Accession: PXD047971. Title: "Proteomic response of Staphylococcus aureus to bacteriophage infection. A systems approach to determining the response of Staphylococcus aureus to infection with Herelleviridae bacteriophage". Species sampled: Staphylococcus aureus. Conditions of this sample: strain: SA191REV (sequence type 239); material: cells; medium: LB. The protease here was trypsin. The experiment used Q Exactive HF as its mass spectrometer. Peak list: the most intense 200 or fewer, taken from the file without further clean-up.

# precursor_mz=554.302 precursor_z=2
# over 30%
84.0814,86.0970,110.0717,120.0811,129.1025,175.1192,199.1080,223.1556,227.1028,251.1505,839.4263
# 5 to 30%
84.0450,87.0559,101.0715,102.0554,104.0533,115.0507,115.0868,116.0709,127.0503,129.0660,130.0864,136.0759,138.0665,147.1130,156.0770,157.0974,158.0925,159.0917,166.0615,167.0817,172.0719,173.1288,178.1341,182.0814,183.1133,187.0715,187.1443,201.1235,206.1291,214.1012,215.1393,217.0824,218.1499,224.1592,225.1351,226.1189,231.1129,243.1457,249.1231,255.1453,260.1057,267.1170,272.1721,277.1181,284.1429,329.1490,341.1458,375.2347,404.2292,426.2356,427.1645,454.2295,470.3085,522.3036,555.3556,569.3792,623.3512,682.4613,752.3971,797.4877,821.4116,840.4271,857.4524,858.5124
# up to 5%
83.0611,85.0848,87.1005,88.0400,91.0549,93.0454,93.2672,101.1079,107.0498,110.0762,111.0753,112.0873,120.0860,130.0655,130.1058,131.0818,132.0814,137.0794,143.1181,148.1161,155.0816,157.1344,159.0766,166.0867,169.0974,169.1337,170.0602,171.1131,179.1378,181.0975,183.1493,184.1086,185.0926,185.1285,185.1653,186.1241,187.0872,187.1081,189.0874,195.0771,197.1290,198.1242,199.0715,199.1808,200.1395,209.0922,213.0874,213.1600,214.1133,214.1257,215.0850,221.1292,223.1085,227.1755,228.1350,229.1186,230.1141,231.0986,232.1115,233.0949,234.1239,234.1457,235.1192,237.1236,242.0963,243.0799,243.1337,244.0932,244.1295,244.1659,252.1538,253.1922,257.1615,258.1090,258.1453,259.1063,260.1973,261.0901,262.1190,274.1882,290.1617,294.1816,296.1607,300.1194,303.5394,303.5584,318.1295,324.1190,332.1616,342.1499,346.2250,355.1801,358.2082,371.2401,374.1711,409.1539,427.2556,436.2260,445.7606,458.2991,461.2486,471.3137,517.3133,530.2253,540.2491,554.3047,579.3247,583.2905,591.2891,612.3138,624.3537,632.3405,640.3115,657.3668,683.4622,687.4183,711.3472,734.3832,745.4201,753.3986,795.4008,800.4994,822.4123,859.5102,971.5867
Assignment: HLPQDIWAK
Probability: 0.98
Theoretical neutral mass: 1106.5873 Da | Explained intensity: 36% | Bond coverage: 6 of 8 | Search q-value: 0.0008 | Precursor neutral mass: 1106.589 Da
Fragment annotation:
y1 +K 147.11
y2 +A 218.15
y3 +W 404.23
y4 +I 517.31
y5 +D 632.34
y7 +PQ 857.45
b2 +HL 251.15
b5 +PQD 591.29
y1-H2O 129.10
y1-NH3 130.09
y2-H2O 200.14
y2-NH3 201.12
a2 223.16
precursor(2+) 554.30
internal-PQD 341.15
internal-LPQD 454.23
internal-PQDIW 640.31
internal-PQDIWA 711.35
imm(Q-NH3) 84.05
imm(K-NH3) 84.08
imm(L/I) 86.10
imm(D) 88.04
imm(Q) 101.07
imm(K) 101.11
imm(H) 110.07
imm(W) 159.09
imm(K-NH3) M+1 85.08
imm(L/I) M+1 87.10
imm(H) M+1 111.08
y1-H2O M+1 130.11
y1 M+1 148.12
a2 M+1 224.16
b2 M+1 252.15
internal-PQD M+1 342.15
Apparently also in the isolation window: GGGVSETFTVR, charge 2, m/z 555.28; its peaks: b2 115.05, b3 172.07, y1 175.12, y2 274.19, y3 375.23, y4 522.30, y5 623.35, y6 752.40, y7 839.43